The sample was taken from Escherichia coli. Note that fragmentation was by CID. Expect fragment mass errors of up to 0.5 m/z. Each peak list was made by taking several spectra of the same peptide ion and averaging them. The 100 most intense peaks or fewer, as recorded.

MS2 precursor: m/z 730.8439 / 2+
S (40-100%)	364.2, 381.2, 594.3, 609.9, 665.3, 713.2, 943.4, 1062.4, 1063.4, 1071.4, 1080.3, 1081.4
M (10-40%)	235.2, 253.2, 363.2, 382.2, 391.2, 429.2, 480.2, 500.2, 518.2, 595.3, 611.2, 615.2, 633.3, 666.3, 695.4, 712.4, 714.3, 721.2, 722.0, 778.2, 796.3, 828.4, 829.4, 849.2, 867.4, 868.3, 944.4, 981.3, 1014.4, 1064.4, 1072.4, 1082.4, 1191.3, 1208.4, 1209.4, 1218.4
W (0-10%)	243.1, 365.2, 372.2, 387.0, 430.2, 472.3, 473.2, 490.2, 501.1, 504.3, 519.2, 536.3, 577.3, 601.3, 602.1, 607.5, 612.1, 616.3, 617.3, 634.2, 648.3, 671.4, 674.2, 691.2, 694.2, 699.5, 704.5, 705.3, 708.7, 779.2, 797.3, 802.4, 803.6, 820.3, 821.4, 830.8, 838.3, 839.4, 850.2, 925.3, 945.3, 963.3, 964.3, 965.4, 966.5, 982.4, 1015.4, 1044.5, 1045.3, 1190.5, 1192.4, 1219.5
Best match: ELFGADYANVQPH, probability 0.99
Modifications: none; Calculated mass: 1459.6732 Da; Explained intensity: 63%; Cleavages seen: 10 of 12; Source protein: Serine hydroxymethyltransferase (glyA, P0A825); Residues: 84-96; Residues the ladder does not order: E1-L2, P12-H13
Fragment annotation:
mz,ion
609.9,y11++
1062.4,b10-H2O
943.4,y8
381.2,y3
1063.4,b10-H2O iso1
594.3,y5
665.3,y6
1071.4,y10
828.4,y7
1208.4,b11
363.2,y3-H2O
253.2,y2
944.4,y8 iso1
867.4,b8
615.2,b6-H2O
1209.4,b11 iso1
666.3,y6 iso1
1072.4,y10 iso1
595.3,y5 iso1
500.2,b5-H2O
796.3,b7
235.2,y2-H2O
429.2,b4-H2O
1014.4,y9
829.4,y7 iso1
480.2,y4
1218.4,y11
633.3,b6
518.2,b5
382.2,y3 iso1
981.3,b9
868.3,b8 iso1
472.3,y8++
616.3,b6-H2O iso1
1219.5,y11 iso1
1015.4,y9 iso1
1190.5,b11-H2O
964.3,b9-NH3
372.2,b3-H2O
797.3,b7 iso1
982.4,b9 iso1
490.2,a5
634.2,b6 iso1
501.1,b5-H2O iso1
965.4,b9-NH3 iso1
243.1,b2
519.2,b5 iso1
577.3,y5-NH3
648.3,y6-NH3
536.3,y10++